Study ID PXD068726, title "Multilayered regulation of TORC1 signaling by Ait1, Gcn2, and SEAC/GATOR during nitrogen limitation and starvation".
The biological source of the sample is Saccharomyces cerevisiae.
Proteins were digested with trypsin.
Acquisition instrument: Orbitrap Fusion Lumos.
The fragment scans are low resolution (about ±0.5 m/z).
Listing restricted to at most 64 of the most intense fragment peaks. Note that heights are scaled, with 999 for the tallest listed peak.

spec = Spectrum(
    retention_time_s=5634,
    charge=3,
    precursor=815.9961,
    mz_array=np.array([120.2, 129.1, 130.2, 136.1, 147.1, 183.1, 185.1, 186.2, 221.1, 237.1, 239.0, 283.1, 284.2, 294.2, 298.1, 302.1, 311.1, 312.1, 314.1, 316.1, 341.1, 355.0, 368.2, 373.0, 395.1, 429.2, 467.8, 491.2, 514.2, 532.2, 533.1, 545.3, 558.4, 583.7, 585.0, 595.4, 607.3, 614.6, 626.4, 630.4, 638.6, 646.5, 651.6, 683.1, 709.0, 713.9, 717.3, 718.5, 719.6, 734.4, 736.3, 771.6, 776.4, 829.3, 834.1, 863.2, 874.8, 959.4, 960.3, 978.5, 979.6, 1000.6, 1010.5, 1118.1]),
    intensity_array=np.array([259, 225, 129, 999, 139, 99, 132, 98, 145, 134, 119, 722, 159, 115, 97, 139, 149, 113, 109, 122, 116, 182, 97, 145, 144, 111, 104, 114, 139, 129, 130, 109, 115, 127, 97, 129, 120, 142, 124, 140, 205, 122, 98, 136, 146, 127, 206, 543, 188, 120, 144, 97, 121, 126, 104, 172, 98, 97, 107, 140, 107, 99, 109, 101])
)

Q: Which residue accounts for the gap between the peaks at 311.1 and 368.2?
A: Gap of 57.1 observed, consistent with residue mass 57.0 for glycine (G).

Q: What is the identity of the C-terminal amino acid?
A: Lysine, i.e. K.

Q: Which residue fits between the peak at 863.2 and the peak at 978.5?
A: A difference of 115.3 is observed; it matches aspartate (D), residue mass 115.0.

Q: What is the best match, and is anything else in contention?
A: FYGEDANNFS(ph)DQDETTHTFK
Conf.: high, 98%

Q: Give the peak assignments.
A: 129.1 (y1-H2O), 136.1 (imm(Y)), 147.1 (y1), 283.1 (a2), 294.2 (y2), 311.1 (b2), 368.2 (b3), 395.1 (y3), 514.2 (y4-H2O), 532.2 (y4), 683.1 (b6), 717.3 (y6-NH3), 734.4 (y6), 776.4 (y13-H3PO4(2+)), 863.2 (y7), 978.5 (y8), 979.6 (y8 13C)